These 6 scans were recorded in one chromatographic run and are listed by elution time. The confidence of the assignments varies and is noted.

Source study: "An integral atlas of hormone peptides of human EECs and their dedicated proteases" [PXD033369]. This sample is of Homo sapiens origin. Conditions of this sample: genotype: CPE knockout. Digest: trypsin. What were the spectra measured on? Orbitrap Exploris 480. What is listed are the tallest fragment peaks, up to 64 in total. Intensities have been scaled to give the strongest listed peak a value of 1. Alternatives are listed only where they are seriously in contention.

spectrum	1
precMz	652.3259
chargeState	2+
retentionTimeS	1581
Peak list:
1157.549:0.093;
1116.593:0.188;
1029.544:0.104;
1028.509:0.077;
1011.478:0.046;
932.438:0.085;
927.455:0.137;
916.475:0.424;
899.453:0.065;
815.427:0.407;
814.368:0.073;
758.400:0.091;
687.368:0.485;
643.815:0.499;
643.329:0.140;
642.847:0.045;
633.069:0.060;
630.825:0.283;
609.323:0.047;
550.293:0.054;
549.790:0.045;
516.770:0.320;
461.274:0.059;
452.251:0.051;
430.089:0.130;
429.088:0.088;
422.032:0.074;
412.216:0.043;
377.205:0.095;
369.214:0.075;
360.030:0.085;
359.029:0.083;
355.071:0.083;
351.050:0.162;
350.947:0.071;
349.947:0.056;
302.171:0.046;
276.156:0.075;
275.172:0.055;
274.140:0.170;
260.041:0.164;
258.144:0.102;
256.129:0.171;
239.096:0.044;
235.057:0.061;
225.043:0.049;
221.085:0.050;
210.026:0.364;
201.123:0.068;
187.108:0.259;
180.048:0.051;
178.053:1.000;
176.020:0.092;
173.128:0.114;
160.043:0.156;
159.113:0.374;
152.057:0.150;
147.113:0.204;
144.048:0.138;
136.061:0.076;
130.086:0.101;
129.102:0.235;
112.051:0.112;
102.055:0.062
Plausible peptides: {"[Carbamyl]-LDEREAGITEK": "85%"}
Modified residues: carbamylation on the N-terminus
Precursor error: -3.3 ppm
Cleavages seen: 6 of 10
Protein: Triosephosphate isomerase (TPI1, P60174)
Measured neutral mass: 1302.637 Da
Matched peaks:
643.815 → parent-NH3 2+
516.770 → y9 2+
129.102 → a1
147.113 → y1
643.329 → parent-H2O 2+
927.455 → b8
258.144 → y2-H2O
130.086 → y1-NH3
377.205 → y3
1157.549 → b10
1028.509 → b9
276.156 → y2
814.368 → b7
102.055 → Imm-E
452.251 → y8 2+
1011.478 → b9-NH3

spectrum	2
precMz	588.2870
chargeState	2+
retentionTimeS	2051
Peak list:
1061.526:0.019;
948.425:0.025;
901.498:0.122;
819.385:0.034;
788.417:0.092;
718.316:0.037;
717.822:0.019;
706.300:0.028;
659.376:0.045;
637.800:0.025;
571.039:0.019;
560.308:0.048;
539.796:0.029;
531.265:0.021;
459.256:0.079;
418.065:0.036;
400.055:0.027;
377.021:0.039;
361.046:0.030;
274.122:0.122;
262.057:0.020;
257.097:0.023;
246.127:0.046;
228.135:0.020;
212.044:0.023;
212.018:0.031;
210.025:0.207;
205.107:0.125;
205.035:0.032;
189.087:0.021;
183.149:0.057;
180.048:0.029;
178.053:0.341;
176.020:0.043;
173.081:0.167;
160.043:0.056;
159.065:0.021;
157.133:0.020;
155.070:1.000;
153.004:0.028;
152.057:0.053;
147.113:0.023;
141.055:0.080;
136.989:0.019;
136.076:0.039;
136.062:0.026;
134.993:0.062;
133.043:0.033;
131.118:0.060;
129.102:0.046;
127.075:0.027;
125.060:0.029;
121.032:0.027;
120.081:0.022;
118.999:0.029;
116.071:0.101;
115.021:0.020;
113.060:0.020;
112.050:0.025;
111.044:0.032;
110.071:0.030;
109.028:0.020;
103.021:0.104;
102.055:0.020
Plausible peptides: {"[Carbamyl]-ALELDSNNEK": "40%"}
Measured neutral mass: 1174.559 Da
Matched peaks:
129.102 → y1-H2O
819.385 → y7
706.300 → y6
948.425 → y8
147.113 → y1
531.265 → y9 2+
228.135 → b2
102.055 → Imm-E
1061.526 → y9

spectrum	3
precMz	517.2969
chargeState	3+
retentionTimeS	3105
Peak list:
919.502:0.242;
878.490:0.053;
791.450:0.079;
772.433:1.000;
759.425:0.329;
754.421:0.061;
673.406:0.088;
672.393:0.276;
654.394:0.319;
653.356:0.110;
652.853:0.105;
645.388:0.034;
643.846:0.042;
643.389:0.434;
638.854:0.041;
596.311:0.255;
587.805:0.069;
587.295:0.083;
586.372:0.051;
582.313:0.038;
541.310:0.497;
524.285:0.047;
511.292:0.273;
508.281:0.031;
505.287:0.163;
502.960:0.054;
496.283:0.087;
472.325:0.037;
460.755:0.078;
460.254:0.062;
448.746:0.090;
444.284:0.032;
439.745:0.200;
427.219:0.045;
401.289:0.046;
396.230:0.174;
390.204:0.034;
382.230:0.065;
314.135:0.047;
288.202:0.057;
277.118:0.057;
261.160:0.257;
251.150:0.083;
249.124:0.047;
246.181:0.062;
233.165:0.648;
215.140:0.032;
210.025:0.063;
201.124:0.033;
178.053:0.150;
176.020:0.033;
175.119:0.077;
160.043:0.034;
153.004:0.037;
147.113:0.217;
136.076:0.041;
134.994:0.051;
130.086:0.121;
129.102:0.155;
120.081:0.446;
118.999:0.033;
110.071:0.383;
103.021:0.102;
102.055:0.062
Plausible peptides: {"[Carbamyl]-RLIDLHSPSEIVK": "70%"}
Measured neutral mass: 1548.869 Da
Matched peaks:
541.310 → b4
110.071 → Imm-H
759.425 → y7
654.394 → b5
672.393 → y6
511.292 → parent-H2O 3+
596.311 → b10 2+
147.113 → y1
439.745 → b7 2+
396.230 → b6 2+
505.287 → y9 2+
129.102 → y1-H2O
130.086 → y1-NH3
653.356 → b11 2+ M+1
652.853 → b11 2+
448.746 → y8 2+
496.283 → y9-H2O 2+
251.150 → internal LH
791.450 → b6
102.055 → Imm-E
246.181 → y2
878.490 → b7
524.285 → b4-NH3
314.135 → internal PSE
427.219 → internal PSEI
643.846 → b11-H2O 2+

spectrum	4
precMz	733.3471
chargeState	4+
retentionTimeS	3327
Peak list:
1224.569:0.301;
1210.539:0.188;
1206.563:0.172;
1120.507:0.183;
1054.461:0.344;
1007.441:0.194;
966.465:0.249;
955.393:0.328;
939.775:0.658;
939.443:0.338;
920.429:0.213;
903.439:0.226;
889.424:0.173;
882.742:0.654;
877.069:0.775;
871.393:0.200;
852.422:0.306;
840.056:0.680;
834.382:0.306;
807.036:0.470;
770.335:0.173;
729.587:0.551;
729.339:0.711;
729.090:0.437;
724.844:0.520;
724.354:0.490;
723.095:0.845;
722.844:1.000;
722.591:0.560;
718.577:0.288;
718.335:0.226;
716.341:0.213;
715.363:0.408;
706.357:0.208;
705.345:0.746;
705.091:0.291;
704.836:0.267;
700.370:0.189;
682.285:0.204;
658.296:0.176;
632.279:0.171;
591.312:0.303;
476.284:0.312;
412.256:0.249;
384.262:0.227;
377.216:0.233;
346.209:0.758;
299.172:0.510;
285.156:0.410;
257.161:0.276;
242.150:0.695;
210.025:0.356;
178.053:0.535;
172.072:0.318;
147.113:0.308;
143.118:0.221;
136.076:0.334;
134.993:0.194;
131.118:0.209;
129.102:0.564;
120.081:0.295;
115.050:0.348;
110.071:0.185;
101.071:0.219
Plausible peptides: {"[Carbamyl]-AGLQVYNKC[Carbamidomethyl]WKFEHC[Carbamidomethyl]NFNDVTTR": "70%"}
Measured neutral mass: 2929.359 Da
Matched peaks:
705.345 → y6
729.339 → parent-NH3 4+ M+1
840.056 → y19 3+
939.775 → y22 3+ M+1
882.742 → y20 3+
729.587 → parent-NH3 4+ M+2
299.172 → internal GLQ
807.036 → y18 3+
729.090 → parent-NH3 4+
285.156 → b3
115.050 → b1
939.443 → y22 3+
136.076 → Imm-Y
172.072 → b2
476.284 → y4
834.382 → y13 2+
852.422 → y7
591.312 → y5
120.081 → Imm-F
705.091 → y22 4+ M+1
257.161 → a3
704.836 → y22 4+
966.465 → y8
377.216 → y3
101.071 → Imm-Q
920.429 → y21 3+
1007.441 → y15 2+
110.071 → Imm-H
770.335 → y12 2+
632.279 → y10 2+

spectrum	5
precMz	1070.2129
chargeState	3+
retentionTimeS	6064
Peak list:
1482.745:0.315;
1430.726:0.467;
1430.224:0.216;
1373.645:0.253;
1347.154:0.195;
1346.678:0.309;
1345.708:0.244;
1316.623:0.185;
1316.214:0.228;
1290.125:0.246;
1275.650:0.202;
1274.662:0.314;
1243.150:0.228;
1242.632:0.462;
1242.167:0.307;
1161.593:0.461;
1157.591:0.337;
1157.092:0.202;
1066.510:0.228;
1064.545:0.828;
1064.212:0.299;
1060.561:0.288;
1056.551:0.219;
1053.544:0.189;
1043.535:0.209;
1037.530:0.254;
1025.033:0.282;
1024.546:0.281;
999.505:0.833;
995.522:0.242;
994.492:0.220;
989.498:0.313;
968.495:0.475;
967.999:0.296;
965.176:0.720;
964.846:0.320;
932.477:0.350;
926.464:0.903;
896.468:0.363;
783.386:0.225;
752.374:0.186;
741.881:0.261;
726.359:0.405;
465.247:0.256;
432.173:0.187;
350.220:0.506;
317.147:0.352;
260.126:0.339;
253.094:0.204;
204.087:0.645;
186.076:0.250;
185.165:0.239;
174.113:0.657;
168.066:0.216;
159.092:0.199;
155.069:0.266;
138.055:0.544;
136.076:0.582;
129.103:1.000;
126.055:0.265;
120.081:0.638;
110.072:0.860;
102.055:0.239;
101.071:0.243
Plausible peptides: {"VIHDNFGIVEGLMTTVHAITATQKTVDGPSG": "90%"}
Modified residues: none
Precursor error: -2.0 ppm
Cleavages seen: 15 of 30
Protein: Glyceraldehyde-3-phosphate dehydrogenase (GAPDH, P04406)
Measured neutral mass: 3207.617 Da
Matched peaks:
110.072 → Imm-H
999.505 → y29 3+
1064.545 → parent-NH3 3+
120.081 → Imm-F
350.220 → b3
968.495 → b18 2+ M+1
1430.726 → y28 2+ M+1
1161.593 → y12
726.359 → b6
896.468 → b8
317.147 → y4
932.477 → b17 2+
260.126 → y3
1157.591 → y23 2+ M+1
1482.745 → y15
1274.662 → y13
989.498 → y10
1242.167 → y25 2+
1064.212 → parent-H2O 3+
967.999 → b18 2+
1024.546 → b19 2+
741.881 → y15 2+
465.247 → b4
1345.708 → y14
101.071 → Imm-Q
995.522 → b9
102.055 → Imm-E
185.165 → a2
783.386 → b7
1430.224 → y28 2+
253.094 → internal HD
1157.092 → y23 2+
432.173 → y5

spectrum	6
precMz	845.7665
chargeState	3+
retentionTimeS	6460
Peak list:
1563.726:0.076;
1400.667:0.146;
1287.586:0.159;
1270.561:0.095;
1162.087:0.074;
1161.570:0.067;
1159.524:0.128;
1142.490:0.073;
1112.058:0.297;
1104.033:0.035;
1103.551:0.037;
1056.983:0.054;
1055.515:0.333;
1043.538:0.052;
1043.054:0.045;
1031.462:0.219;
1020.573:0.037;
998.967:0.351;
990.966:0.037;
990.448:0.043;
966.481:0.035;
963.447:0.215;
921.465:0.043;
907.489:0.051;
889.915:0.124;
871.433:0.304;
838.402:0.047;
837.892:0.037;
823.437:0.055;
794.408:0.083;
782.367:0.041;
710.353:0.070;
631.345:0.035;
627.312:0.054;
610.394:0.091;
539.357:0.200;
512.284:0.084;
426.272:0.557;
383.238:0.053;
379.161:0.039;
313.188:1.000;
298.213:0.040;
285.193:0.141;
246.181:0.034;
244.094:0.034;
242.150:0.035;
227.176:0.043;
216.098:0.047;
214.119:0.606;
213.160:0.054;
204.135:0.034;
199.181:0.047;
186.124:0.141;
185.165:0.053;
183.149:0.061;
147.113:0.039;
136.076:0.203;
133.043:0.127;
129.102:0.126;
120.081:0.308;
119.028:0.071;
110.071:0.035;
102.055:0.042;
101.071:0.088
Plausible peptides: {"[Carbamyl]-GLVLIAFSQYLQQC[Carbamidomethyl]PFDEHVK": "90%"}
Modified residues: carbamylation on the N-terminus and carbamidomethylation on C14
Precursor error: +5.9 ppm
Cleavages seen: 17 of 20
Protein: Albumin (ALB, P02769)
Measured neutral mass: 2534.278 Da
Matched peaks:
313.188 → b3
214.119 → b2
426.272 → b4
998.967 → y16 2+
1055.515 → y17 2+
120.081 → Imm-F
871.433 → y7
1112.058 → y18 2+
1031.462 → y8
963.447 → y15 2+
136.076 → Imm-Y
539.357 → b5
1287.586 → y10
1400.667 → y11
186.124 → a2
285.193 → a3
1159.524 → y9
133.043 → Imm-C(cam)
129.102 → y1-H2O
889.915 → y14 2+
1270.561 → y10-NH3
610.394 → b6
101.071 → Imm-Q
512.284 → y4
1563.726 → y12
1142.490 → y9-NH3
627.312 → y5
213.160 → internal LV
185.165 → internal LV-CO
383.238 → y3
216.098 → internal SQ
199.181 → internal LI-CO
990.448 → y16-NH3 2+
227.176 → internal LI
102.055 → Imm-E
782.367 → y12 2+
298.213 → internal LIA
147.113 → y1
379.161 → internal SQY
837.892 → y13-NH3 2+
110.071 → Imm-H
242.150 → internal LQ
246.181 → y2